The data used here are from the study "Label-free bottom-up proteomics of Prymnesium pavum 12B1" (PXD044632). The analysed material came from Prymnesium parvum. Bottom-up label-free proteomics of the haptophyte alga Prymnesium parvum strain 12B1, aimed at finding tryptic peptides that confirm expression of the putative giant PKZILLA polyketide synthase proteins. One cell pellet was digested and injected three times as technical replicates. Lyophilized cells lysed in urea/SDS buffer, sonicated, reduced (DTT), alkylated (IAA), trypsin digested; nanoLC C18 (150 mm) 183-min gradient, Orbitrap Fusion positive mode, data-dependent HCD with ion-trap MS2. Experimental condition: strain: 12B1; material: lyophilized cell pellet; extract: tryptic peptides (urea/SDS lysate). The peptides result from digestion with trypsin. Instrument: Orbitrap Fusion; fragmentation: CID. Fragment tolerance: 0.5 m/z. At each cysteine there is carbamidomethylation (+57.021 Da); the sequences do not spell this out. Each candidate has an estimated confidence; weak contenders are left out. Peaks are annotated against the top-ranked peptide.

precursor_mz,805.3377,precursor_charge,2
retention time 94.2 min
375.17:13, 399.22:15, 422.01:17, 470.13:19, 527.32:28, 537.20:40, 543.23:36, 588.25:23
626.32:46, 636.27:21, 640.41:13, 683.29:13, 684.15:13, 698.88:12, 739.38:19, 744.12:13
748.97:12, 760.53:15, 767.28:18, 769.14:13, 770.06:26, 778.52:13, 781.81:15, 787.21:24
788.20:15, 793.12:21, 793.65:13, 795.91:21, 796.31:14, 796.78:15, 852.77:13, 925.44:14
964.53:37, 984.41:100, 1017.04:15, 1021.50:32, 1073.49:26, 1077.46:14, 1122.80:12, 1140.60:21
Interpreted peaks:
537.20 → y4
636.27 → y5 +V
767.28 → y6 +M
984.41 → y8 +GC
1140.60 → y10 +GV
399.22 → b4
470.13 → b5 +A
527.32 → b6 +G
626.32 → b7 +V
683.29 → b8 +G
1073.49 → b11 +CMV
796.31 → prec-H2O++
Ranked matches:
* (fo)-VGDVAGVGCMVDSCR | 90%
Modifications: formylation on the N-terminus | Calculated mass: 1608.6694 Da | Share of listed intensity explained: 42% | Cleavages seen: 8 of 14 | Organism: Prymnesium parvum | Order not fixed by the main ion series: V1-V4, D12-R15